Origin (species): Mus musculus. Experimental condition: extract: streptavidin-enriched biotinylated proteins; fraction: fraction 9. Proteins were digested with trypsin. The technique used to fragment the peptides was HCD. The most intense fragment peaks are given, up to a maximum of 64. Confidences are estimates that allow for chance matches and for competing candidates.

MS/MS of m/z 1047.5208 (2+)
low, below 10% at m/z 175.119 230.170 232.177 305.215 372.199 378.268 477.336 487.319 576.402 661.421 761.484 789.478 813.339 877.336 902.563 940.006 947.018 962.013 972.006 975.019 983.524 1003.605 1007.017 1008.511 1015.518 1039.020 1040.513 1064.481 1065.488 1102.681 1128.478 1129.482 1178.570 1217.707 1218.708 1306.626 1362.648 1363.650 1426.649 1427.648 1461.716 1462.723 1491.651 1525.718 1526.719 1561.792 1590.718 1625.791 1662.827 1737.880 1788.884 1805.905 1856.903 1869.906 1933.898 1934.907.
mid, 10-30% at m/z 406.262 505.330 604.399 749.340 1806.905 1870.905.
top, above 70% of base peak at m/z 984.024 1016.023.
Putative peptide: (+304.21)-TVVGQITVDM(+15.99)M(+15.99)YGGMR [likely, 80%]; or (+304.21)-TVVGQITVDMM(+15.99)YGGM(+15.99)R [unlikely, 10%]; or (+304.21)-TVVGQITVDM(+15.99)MYGGM(+15.99)R [unlikely, 10%]
Peak identities (top candidate): 175.119 = y1, 305.215 = cleaved tag, 378.268 = a1, 406.262 = b1, 477.336 = a2, 487.319 = b2-H2O, 505.330 = b2, 576.402 = a3, 604.399 = b3, 661.421 = b4, 761.484 = a5, 789.478 = b5, 813.339 = y7-CH4SO, 877.336 = y7, 902.563 = b6, 1003.605 = b7, 1015.518 = precursor-CH4SO(2+), 1102.681 = b8, 1128.478 = y10-CH4SO, 1217.707 = b9, 1218.708 = b9 13C, 1426.649 = y13-CH4SO, 1525.718 = y14-CH4SO, 1788.884 = b14